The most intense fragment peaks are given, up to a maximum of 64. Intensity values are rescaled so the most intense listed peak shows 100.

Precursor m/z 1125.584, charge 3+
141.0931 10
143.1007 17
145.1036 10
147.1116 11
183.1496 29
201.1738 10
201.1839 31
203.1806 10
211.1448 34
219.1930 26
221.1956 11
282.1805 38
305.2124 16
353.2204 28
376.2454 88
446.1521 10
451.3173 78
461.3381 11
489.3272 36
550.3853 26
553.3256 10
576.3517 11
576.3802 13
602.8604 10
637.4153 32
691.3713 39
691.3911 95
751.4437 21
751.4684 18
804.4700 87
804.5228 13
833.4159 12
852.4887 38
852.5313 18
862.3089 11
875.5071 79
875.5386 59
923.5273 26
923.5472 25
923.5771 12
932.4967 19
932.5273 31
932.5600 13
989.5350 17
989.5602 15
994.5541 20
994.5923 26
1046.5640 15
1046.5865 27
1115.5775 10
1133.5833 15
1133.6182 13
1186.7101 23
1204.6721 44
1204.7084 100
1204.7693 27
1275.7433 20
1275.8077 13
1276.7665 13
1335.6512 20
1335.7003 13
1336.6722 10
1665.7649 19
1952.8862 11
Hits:
  (itraq8)-ALSDLAGGGSSDSNEADTFAPLAATNSVK(itraq8)	near certain
Formula: C129[13C]14H232N38[15N]2O53
Calculated mass: 3373.7099 Da
Bond coverage: 22 of 28
Protein: Nucleoside phosphorylase domain-containing protein (Ahy_B10g104911, A0A444X720)
Protein positions: 310-338
Protein's organism: Arachis hypogaea
What each peak is:
| m/z | ion |
|---|---|
| 451.3173 | y1 |
| 550.3853 | y2 |
| 637.4153 | y3 |
| 751.4684 | y4 |
| 852.4887 | y5 |
| 923.5472 | y6 |
| 994.5923 | y7 |
| 1204.7084 | y9 |
| 602.8604 | y9^2+ |
| 1275.7433 | y10 |
| 376.2454 | b1 |
| 489.3272 | b2 |
| 576.3517 | b3 |
| 691.3911 | b4 |
| 804.4700 | b5 |
| 875.5071 | b6 |
| 932.5273 | b7 |
| 989.5602 | b8 |
| 1046.5865 | b9 |
| 1133.6182 | b10 |
| 1335.6512 | b12 |
| 1665.7649 | b15 |
| 1952.8862 | b18 |
| 1186.7101 | y9-18 |
| 1115.5775 | b10-18 |
| 461.3381 | a2 |
| 183.1496 | PL-28 internal |
| 211.1448 | PL internal |
| 282.1805 | APL internal |
| 446.1521 | DSNE internal |
| 305.2124 | tag ion |

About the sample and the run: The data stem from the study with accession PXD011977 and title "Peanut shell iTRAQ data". Sample from Arachis hypogaea. Sample conditions: run type: fraction series; material: shell; extract: high-pH reversed-phase peptide fraction; itraq channels: mixed treatment conditions. Proteolysis was carried out with trypsin. Acquisition was done on TripleTOF 5600.